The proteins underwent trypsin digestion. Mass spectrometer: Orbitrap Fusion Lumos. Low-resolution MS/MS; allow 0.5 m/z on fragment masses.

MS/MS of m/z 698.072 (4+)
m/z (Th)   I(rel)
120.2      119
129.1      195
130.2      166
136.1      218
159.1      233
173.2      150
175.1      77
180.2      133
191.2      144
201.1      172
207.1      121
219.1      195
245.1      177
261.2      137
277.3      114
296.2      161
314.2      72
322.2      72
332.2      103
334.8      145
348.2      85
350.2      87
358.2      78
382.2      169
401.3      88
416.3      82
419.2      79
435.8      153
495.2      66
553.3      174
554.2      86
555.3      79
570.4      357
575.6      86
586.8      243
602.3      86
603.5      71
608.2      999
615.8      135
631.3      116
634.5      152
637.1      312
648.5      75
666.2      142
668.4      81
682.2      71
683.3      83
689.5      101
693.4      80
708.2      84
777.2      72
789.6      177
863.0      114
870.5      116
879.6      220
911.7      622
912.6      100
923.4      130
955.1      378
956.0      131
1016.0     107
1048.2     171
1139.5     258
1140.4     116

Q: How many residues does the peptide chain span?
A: The peptide has 23 residues.

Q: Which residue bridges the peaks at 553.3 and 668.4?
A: Gap: 115.1 | Match: aspartate (D) | Residue mass: 115.0

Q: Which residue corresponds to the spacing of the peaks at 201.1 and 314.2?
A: The peaks are 113.1 apart, matching leucine or isoleucine (L/I) with residue mass 113.1.

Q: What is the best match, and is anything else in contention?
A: LSIM(ox)AYWSPM(ox)YFKPGDSDDHQLR (confident, 99%)

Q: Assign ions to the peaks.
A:
mz,ion
120.2,imm(F)
136.1,imm(Y)
159.1,imm(W)
173.2,a2+
175.1,y1+
201.1,b2+
277.3,y4++
296.2,b3-H2O+
314.2,b3+
334.8,y5++
416.3,y3+
435.8,y7++
553.3,y4+
570.4,y10++
608.2,y15+++
634.5,y11++
637.1,y16+++
668.4,y5+
708.2,y12++
777.2,y19+++
789.6,y13++
863.0,y14++
870.5,y7+
911.7,y15++
955.1,y16++
1048.2,y17++
1139.5,y10+
1140.4,y10+ isotope